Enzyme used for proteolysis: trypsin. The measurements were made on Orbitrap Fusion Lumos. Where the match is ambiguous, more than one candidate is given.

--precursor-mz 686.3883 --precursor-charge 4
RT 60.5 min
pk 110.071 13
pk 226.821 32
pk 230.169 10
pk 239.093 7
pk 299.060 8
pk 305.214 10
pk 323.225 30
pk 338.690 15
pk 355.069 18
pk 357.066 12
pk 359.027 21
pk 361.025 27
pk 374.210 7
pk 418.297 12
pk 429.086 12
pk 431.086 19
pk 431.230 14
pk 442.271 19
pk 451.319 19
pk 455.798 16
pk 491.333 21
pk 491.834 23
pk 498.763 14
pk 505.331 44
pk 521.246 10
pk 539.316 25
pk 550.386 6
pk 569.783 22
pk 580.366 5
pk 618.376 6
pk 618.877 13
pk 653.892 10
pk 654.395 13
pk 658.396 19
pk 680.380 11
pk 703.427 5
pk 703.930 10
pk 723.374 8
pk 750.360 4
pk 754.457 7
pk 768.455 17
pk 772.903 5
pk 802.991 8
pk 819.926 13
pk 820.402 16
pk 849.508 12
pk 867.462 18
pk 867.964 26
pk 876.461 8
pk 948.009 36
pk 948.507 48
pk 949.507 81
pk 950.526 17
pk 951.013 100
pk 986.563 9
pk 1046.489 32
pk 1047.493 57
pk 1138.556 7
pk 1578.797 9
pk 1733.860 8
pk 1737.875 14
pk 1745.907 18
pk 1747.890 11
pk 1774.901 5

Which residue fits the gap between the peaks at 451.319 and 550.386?
Peak-to-peak difference 99.067; matches valine (V), residue mass 99.068.

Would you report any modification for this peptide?
Yes: a TMTpro tag on the N-terminus and a TMTpro tag on K20.

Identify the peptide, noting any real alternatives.
(+304.21)-YAHAGGYNPPIVVIHGNQVK(+304.21)
Reliability: 99%
Alternative assignments: none close

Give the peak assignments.
451.319 (y1), 550.386 (y2), 849.508 (y5), 986.563 (y6), 754.457 (y11++), 802.991 (y12++), 539.316 (b2), 338.690 (b3++), 374.210 (b4++), 431.230 (b6++), 1138.556 (b8), 569.783 (b8++), 723.374 (b11++), 772.903 (b12++), 110.071 (immonium H), 305.214 (cleaved tag)

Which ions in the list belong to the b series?
b2, b3, b4, b6, b8, b11 and b12.